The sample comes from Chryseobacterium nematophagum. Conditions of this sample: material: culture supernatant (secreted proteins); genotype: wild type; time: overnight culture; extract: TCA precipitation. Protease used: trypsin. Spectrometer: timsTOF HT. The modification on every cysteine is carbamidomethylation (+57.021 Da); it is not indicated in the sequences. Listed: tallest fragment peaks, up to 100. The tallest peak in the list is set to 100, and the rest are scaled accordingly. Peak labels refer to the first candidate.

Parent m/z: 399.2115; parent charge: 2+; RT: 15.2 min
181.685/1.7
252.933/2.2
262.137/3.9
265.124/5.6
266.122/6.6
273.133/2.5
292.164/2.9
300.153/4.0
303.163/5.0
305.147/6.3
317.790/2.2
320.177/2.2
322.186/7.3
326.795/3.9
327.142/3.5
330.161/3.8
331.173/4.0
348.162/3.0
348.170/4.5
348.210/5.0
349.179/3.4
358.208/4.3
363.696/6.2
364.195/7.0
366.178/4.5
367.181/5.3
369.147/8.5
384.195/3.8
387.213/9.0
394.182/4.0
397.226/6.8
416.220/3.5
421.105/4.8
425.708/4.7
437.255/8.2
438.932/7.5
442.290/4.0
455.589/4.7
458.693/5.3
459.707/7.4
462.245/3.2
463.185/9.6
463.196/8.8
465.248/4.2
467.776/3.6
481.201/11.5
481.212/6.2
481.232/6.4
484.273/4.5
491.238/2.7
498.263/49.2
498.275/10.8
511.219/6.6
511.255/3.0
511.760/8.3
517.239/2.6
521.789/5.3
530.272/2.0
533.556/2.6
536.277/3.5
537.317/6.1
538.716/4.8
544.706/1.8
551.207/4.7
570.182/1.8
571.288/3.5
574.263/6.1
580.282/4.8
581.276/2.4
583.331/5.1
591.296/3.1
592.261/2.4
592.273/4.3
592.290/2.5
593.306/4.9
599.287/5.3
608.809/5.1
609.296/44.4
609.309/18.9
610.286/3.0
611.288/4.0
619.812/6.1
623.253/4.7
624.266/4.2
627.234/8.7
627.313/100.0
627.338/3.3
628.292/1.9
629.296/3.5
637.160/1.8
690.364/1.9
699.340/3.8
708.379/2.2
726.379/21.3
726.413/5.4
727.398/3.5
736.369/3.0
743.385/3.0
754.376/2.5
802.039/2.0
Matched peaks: 262.137: y2 +DK, 498.263: y4 +VH, 627.313: y5 +E, 726.379: y6 +V, 363.696: y6^2, 300.153: b3 +AVE, 536.277: b5 +VH, 481.232: y4-NH3, 609.296: y5-H2O, 610.286: y5-NH3, 305.147: y5-H2O^2, 708.379: y6-H2O, 481.201: int(EVHD)
Best candidate: AVEVHDK
ID confidence: very likely, 85%
Calculated monoisotopic mass: 796.4079 Da
Mass error: +0.7 ppm
Cleavages seen: 4 of 6
Observed mass: 796.408 Da